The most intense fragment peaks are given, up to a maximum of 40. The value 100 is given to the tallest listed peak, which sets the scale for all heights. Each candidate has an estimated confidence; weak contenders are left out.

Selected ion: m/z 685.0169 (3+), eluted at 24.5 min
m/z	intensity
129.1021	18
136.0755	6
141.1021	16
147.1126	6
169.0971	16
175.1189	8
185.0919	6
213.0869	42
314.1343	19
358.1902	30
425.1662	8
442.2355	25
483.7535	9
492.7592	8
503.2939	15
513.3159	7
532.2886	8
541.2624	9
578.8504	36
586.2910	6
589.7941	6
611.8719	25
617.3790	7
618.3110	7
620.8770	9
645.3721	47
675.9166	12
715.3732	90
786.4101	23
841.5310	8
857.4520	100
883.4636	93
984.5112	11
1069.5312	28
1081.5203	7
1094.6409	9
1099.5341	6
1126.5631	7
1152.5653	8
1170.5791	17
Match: FREVLPDPDTPAPDQVTR, 99%
Molecular formula: C90H141N25O30 | Calculated monoisotopic mass: 2052.0276 Da | Mass error: +0.6 ppm | Share of listed intensity explained: 81% | Cleavages seen: 10 of 17 | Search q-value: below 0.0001 | Protein: oxoglutarate dehydrogenase (succinyl-transferring) (Amuc_1693, B2UM67) | Protein positions: 786-803 | Organism: Akkermansia muciniphila | Neutral mass: 2052.029 Da
Peaks accounted for:
857.4520,b7
883.4636,y8
715.3732,y6
645.3721,b5
213.0869,int. PD
358.1902,y6++
1069.5312,b9
442.2355,y8++
786.4101,y7
314.1343,int. PDT
1170.5791,b10
141.1021,int. PA-CO
169.0971,int. PA
503.2939,y4
984.5112,y9
483.7535,y9-H2O++
541.2624,y10-H2O++
532.2886,b4
1152.5653,b10-H2O
492.7592,y9++
425.1662,int. PDPD
175.1189,y1
617.3790,a5
1081.5203,y10-H2O
1099.5341,y10
185.0919,int. PD-CO
589.7941,y11-H2O++

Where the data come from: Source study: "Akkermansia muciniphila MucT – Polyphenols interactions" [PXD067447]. Source species: Akkermansia muciniphila ATCC BAA-835. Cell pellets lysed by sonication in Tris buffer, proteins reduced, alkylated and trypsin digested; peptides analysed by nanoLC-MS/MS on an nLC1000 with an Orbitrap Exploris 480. The sample: strain: MucT (ATCC BAA-835); material: cells; medium: basal medium; treatment: vehicle control; time: 21 h. The protease here was trypsin. Instrument: Orbitrap Exploris 480 (fragmentation by HCD).